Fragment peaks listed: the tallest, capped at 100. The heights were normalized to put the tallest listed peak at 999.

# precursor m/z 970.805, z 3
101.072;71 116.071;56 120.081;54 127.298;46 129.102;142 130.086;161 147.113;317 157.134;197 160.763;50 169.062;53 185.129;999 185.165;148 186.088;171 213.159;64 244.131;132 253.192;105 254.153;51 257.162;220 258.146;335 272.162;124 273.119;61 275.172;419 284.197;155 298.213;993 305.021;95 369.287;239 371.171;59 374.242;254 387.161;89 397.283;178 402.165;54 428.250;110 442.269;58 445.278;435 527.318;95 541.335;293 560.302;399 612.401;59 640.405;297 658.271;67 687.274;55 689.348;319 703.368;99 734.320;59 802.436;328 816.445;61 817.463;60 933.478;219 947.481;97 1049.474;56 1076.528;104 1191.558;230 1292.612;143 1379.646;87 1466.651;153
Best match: LALVSGVFAESGQNASSTDE(+14.02)MLEDAVQK
How sure: more likely than not, 80%
Measured neutral mass: 2909.393 Da
Explained peaks: 147.113 is y1+, 275.172 is y2+, 374.242 is y3+, 445.278 is y4+, 560.302 is y5+, 689.348 is y6+, 802.436 is y7+, 933.478 is y8+, 1076.528 is y9+, 1191.558 is y10+, 1292.612 is y11+, 1379.646 is y12+, 185.129 is b2+, 298.213 is b3+, 397.283 is b4+, 541.335 is b6+, 640.405 is b7+, 129.102 is y1-H2O+, 130.086 is y1-NH3+, 257.162 is y2-H2O+, 258.146 is y2-NH3+, 428.250 is y4-NH3+, 157.134 is a2+, 369.287 is a4+, 185.165 is internal-LV-CO, 186.088 is internal-GQ, 213.159 is internal-LV, 244.131 is internal-VSG, 273.119 is internal-SGQ, 284.197 is internal-ALV, 371.171 is internal-GQNA, 387.161 is internal-SGQN, 402.165 is internal-ESGQ, 101.072 is immonium Q, 120.081 is immonium F

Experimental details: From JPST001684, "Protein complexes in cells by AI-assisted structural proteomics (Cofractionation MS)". The sample under study is from Bacillus subtilis subsp. subtilis str. 168. Sample conditions: strain: 168. Cleavage enzyme: trypsin. The peptides were measured on Q Exactive.